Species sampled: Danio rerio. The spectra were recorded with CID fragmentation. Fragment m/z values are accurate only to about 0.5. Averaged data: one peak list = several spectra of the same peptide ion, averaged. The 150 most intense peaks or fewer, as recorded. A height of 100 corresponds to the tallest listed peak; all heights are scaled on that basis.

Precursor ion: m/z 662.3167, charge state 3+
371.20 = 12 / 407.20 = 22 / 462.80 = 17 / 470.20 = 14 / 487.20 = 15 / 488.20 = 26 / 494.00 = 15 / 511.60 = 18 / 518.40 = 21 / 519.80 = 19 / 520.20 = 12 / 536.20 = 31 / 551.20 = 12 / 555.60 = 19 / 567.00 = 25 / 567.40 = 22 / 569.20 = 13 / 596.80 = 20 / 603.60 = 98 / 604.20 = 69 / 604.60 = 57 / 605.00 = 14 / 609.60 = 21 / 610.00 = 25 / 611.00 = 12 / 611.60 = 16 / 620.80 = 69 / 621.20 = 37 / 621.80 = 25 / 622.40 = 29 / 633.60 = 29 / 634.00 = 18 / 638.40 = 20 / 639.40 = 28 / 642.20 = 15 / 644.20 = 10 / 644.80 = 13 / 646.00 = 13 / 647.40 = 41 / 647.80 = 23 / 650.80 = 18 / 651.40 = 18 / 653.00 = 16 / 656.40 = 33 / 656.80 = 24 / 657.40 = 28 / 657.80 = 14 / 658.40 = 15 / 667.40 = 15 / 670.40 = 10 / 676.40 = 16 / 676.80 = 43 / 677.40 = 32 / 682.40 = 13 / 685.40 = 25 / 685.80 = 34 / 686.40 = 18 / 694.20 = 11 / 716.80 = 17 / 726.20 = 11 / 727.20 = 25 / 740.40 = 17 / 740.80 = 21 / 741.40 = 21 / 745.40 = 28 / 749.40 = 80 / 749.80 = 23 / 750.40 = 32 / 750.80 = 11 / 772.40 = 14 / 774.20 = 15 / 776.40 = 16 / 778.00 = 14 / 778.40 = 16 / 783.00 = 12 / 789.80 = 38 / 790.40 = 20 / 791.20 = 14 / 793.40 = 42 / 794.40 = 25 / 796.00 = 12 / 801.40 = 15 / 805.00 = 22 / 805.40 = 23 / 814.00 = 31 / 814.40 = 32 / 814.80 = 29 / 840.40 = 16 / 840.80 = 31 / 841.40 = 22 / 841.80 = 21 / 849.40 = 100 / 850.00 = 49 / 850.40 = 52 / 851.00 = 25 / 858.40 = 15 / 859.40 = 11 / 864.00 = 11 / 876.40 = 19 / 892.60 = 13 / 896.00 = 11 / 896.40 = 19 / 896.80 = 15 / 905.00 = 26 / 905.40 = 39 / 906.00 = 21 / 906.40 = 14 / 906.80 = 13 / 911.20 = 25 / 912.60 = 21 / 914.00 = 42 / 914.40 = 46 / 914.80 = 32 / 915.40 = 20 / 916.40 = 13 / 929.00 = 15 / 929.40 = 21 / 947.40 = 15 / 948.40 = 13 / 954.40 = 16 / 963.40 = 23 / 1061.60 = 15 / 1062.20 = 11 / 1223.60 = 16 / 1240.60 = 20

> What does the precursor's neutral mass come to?
1983.928 Da, found by subtracting 1.00728 from the m/z and multiplying the difference by 3.

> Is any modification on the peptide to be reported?
Modifications to report: none.

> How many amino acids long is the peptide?
Peptide length = 17 residues.

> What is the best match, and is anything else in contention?
SAEAEKEMANMKEEFLK
ID confidence: near certain, 99%

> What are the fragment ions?
407.20 = y3; 536.20 = y4; 793.40 = y6; 519.80 = y8++; 1240.60 = y10; 620.80 = y10++; 685.80 = y11++; 749.40 = y12++; 814.00 = y13++; 849.40 = y14++; 914.40 = y15++; 488.20 = b5; 745.40 = b7; 876.40 = b8; 947.40 = b9; 1061.60 = b10; 596.80 = b11++; 789.80 = b14++; 656.40 = p-H2O+++; 794.40 = y6 isotope

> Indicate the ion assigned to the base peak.
Identity of m/z 849.40: y14++ - the last 14 residues (AEKEMANMKEEFLK), charge 2+.

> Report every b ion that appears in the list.
b5, b7, b8, b9, b10, b11 and b14.